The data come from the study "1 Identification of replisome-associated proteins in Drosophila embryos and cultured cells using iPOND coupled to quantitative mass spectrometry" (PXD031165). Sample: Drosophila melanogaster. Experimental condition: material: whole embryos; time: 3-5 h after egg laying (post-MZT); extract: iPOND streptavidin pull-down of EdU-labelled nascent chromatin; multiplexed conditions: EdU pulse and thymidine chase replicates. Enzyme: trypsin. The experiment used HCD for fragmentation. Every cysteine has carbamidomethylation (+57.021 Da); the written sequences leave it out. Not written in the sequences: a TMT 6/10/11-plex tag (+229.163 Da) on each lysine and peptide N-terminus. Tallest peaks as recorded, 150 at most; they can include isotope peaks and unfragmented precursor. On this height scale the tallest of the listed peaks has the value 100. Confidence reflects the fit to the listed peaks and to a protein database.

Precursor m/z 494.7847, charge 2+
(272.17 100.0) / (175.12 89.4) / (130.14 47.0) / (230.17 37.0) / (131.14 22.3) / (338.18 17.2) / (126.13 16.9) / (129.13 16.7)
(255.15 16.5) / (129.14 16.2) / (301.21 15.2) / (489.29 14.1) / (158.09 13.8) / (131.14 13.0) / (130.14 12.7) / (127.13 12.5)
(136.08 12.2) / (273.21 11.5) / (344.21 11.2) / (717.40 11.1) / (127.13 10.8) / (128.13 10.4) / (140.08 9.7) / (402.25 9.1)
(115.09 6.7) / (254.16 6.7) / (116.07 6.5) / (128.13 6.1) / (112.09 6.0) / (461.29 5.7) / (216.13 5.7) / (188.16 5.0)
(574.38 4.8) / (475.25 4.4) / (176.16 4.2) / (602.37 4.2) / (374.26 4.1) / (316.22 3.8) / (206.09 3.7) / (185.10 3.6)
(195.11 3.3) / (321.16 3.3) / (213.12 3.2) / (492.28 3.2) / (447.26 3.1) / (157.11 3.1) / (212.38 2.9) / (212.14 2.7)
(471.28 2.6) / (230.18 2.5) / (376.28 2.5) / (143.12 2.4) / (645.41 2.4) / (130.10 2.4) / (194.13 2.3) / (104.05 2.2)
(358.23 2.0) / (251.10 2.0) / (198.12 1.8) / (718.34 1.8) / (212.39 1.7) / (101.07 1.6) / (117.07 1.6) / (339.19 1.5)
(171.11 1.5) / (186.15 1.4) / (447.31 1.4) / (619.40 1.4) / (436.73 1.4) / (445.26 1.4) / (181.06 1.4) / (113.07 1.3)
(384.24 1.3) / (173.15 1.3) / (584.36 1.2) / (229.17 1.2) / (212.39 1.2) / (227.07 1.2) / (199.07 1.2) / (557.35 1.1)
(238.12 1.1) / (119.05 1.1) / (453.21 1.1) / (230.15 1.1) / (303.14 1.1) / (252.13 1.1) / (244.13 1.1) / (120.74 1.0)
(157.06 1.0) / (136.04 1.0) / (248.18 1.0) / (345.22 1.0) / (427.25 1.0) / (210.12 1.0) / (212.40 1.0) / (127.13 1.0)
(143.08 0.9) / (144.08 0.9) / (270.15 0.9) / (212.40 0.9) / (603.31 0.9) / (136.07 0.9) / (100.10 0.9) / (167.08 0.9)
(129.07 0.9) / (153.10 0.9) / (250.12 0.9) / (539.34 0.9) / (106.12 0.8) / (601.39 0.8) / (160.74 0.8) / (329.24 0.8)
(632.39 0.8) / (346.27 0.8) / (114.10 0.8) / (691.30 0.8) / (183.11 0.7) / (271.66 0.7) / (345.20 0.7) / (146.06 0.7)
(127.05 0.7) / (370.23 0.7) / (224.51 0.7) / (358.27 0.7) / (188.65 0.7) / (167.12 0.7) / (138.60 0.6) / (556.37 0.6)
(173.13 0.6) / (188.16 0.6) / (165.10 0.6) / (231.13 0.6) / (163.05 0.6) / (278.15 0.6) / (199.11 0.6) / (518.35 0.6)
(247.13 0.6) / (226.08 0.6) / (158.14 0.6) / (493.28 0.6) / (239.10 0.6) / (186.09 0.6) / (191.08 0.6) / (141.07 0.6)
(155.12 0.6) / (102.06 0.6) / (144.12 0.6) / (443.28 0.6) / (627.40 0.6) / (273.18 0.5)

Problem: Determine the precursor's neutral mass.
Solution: It comes to 987.555 Da, via (m/z − 1.00728) × 2.

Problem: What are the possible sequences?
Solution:
- ATSLDPR 0.98

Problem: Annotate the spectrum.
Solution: 175.12 [y1], 272.17 [y2], 301.21 [b1], 402.25 [b2], 489.29 [b3], 602.37 [b4], 717.40 [b5], 157.11 [y1-H2O], 158.09 [y1-NH3], 254.16 [y2-H2O], 255.15 [y2-NH3], 384.24 [b2-H2O], 471.28 [b3-H2O], 584.36 [b4-H2O], 273.21 [a1], 374.26 [a2], 461.29 [a3], 574.38 [a4], 112.09 [immonium R-NH3], 230.17 [cleaved tag], 126.13 [tag reporter], 127.13 [tag reporter], 127.13 [tag reporter], 127.13 [tag reporter], 128.13 [tag reporter], 128.13 [tag reporter], 129.13 [tag reporter], 129.14 [tag reporter], 130.14 [tag reporter], 130.14 [tag reporter], 131.14 [tag reporter], 131.14 [tag reporter], 273.18 [y2 M+1]

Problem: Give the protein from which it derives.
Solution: Ribosomal RNA processing protein 1 homolog (Nnp-1, Q9VJZ7), residues 303 to 309.

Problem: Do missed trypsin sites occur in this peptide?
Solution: There are none.